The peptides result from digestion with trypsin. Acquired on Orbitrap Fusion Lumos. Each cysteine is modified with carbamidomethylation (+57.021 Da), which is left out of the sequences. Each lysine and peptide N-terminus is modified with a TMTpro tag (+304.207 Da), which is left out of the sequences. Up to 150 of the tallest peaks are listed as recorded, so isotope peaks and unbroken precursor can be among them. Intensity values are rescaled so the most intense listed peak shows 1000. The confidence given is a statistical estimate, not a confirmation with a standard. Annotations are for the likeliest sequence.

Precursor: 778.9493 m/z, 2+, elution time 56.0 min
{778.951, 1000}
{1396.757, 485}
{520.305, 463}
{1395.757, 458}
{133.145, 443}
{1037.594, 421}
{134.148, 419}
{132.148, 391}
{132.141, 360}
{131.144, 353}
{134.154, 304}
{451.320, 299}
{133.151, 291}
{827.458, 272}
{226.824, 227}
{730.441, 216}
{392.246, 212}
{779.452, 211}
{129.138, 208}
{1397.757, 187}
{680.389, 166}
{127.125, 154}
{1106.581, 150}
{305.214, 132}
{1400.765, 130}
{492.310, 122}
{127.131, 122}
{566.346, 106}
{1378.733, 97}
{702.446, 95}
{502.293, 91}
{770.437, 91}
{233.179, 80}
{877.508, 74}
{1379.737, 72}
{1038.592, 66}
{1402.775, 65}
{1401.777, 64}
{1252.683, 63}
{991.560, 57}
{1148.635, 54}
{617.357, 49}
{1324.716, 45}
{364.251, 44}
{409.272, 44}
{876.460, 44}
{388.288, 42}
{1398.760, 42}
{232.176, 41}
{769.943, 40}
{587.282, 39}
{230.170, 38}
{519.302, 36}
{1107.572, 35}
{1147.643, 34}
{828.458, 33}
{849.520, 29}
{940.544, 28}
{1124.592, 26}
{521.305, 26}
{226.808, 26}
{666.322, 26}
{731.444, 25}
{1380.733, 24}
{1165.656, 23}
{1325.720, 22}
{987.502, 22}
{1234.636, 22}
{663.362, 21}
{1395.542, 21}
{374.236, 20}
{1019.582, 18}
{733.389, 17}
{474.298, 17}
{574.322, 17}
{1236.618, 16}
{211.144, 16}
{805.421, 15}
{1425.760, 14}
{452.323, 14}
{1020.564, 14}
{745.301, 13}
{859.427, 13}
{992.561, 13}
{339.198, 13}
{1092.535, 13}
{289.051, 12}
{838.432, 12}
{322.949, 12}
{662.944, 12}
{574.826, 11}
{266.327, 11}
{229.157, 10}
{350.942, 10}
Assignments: 451.320 -> y1 +K, 566.346 -> y2 +D, 680.389 -> y3 +N, 827.458 -> y4 +F, 940.544 -> y5 +I, 1037.594 -> y6 +P, 519.302 -> y6^2, 1165.656 -> y7 +Q, 392.246 -> b1 +S, 520.305 -> b2 +Q, 617.357 -> b3 +P, 730.441 -> b4 +I, 877.508 -> b5 +F, 991.560 -> b6 +N, 1106.581 -> b7 +D, 663.362 -> y3-NH3, 1019.582 -> y6-H2O, 1020.564 -> y6-NH3, 1147.643 -> y7-H2O, 1148.635 -> y7-NH3, 574.322 -> y7-H2O^2, 502.293 -> b2-H2O, 364.251 -> a1, 492.310 -> a2, 702.446 -> a4, 849.520 -> a5, 769.943 -> p-H2O^2, 770.437 -> p-NH3^2, 778.951 -> p^2, 211.144 -> internal PI, 587.282 -> internal PIFND, 305.214 -> intact tag, 127.125 -> tag reporter, 127.131 -> tag reporter, 129.138 -> tag reporter, 131.144 -> tag reporter, 132.141 -> tag reporter, 132.148 -> tag reporter, 133.145 -> tag reporter, 133.151 -> tag reporter, 134.148 -> tag reporter, 134.154 -> tag reporter, 452.323 -> y1 13C, 521.305 -> b2 13C, 574.826 -> y7-H2O^2 13C, 731.444 -> b4 13C, 779.452 -> p^2 13C, 828.458 -> y4 13C, 992.561 -> b6 13C, 1038.592 -> y6 13C
What it could be:
  SQPIFNDK, probability 0.99
Molecular formula: C58[13C]14H115N13[15N]4O20
Calculated mass: 1555.8855 Da
Precursor error: -1.0 ppm
Matched intensity: 75%
Observed mass: 1555.884 Da